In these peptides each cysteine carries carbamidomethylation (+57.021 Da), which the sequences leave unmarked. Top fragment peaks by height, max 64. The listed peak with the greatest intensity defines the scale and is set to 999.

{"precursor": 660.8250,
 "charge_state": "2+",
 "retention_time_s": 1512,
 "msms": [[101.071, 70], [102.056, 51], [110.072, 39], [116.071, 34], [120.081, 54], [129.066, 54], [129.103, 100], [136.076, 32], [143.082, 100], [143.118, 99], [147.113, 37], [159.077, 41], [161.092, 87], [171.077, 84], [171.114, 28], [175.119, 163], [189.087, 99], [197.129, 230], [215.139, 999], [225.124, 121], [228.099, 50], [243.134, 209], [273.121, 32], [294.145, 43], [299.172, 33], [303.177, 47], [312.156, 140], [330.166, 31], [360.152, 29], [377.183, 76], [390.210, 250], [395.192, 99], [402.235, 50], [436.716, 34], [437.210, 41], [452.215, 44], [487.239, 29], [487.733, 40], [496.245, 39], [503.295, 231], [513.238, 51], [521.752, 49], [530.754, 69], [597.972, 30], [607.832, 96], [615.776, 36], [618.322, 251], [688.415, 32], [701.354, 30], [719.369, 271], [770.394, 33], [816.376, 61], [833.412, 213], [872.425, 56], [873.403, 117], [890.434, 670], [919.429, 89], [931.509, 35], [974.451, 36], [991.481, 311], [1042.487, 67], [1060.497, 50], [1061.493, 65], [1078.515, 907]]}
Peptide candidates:
* EISTGNTDLSQR (very strong, 99%)
Modifications: none | Formula: C52H89N17O23 | Explained intensity: 77% | Backbone bonds with an ion: 10 of 11 | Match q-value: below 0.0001 | Measured neutral mass: 1319.635 Da | Order taken from the database: E1-I2
Peak annotations:
* 175.12 = y1
* 303.18 = y2
* 390.21 = y3
* 503.30 = y4
* 618.32 = y5
* 719.37 = y6
* 833.41 = y7
* 890.43 = y8
* 991.48 = y9
* 496.25 = y9(2+)
* 1078.52 = y10
* 243.13 = b2
* 330.17 = b3
* 701.35 = y6-18
* 872.43 = y8-18
* 873.40 = y8-17
* 436.72 = y8-18(2+)
* 437.21 = y8-17(2+)
* 974.45 = y9-17
* 487.24 = y9-18(2+)
* 487.73 = y9-17(2+)
* 1060.50 = y10-18
* 1061.49 = y10-17
* 530.75 = y10-18(2+)
* 225.12 = b2-18
* 312.16 = b3-18
* 102.06 = a1
* 215.14 = a2
* 159.08 = TG internal
* 161.09 = ST-28 internal
* 171.08 = ST-18 internal
* 189.09 = ST internal
* 273.12 = TGN internal
* 360.15 = STGN internal
* 101.07 = imm. Q

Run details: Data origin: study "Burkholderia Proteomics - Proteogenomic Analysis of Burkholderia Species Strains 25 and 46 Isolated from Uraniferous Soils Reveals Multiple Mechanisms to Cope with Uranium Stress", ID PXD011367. Sample: Burkholderia sp. H5.7(2011). Sample conditions: strain: SRS-46; genome: SAMN08567954; material: cells; treatment: untreated (no uranium); dose: 0 µM uranium; time: 1 day; medium: 4 M medium with 0.04% yeast extract. Protein cleavage by trypsin. Acquisition instrument: Q Exactive.